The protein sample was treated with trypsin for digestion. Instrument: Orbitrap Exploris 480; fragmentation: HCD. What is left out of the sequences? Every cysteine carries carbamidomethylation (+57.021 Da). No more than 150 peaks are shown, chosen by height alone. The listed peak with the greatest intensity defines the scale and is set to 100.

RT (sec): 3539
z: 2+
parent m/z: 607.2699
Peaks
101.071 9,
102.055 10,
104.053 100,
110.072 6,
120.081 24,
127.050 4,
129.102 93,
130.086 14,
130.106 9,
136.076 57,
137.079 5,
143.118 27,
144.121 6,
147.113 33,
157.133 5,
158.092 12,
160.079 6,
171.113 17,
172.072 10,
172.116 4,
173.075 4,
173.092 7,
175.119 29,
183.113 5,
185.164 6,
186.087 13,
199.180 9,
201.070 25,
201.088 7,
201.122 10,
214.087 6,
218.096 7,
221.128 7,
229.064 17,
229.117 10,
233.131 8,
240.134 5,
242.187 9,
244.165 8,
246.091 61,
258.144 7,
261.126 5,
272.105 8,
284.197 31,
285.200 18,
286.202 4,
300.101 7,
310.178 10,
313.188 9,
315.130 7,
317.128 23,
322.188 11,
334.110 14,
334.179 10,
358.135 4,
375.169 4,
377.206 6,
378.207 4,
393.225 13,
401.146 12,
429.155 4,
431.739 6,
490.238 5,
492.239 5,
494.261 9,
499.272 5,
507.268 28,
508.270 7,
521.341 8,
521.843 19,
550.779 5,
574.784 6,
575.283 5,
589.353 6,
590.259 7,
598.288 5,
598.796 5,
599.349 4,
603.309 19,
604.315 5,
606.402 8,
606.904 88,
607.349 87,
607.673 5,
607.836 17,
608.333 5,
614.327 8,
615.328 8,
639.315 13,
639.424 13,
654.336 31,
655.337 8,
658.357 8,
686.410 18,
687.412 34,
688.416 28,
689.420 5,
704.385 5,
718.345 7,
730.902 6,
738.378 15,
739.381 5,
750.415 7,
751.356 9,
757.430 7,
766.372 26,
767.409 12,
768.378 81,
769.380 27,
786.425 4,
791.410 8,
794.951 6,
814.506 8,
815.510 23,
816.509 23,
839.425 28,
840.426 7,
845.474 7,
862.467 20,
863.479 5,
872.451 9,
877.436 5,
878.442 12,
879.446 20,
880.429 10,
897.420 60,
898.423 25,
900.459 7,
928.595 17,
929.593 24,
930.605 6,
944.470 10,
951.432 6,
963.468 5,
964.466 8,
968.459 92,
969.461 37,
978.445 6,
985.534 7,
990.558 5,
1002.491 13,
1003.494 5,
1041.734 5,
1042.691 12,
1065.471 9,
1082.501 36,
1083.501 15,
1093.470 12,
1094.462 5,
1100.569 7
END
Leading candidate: MNAENFNAFR, probable, 90%
Chemical formula: C52H76N16O16S; Monoisotopic mass: 1212.5346 Da; Error: -7.7 ppm; Bond coverage: 9 of 9; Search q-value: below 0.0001; Observed mass: 1212.525 Da; Order taken from the database: none
Marked peaks: imm. E 102.06, imm. M 104.05, imm. F 120.08, y1-NH3 158.09, y1 175.12, a2 218.10, b2-NH3 229.06, b2 246.09, b3-NH3 300.10, int NAE 315.13, b3 317.13, y2 322.19, y3 393.23, y4-NH3 490.24, y4 507.27, y4 isotope 508.27, y5 654.34, y5 isotope 655.34, y6-NH3 751.36, y6 768.38, y6 isotope 769.38, y7 897.42, y7 isotope 898.42, y8-NH3 951.43, y8 968.46, y8 isotope 969.46, y9-NH3 1065.47, y9 1082.50, y9 isotope 1083.50
Probably mixed in: GIIIKPLVTEK (2+, m/z 605.89): y1 147.11, b2 171.11, b3 284.20, y5 589.35, y6 686.41, y7 814.51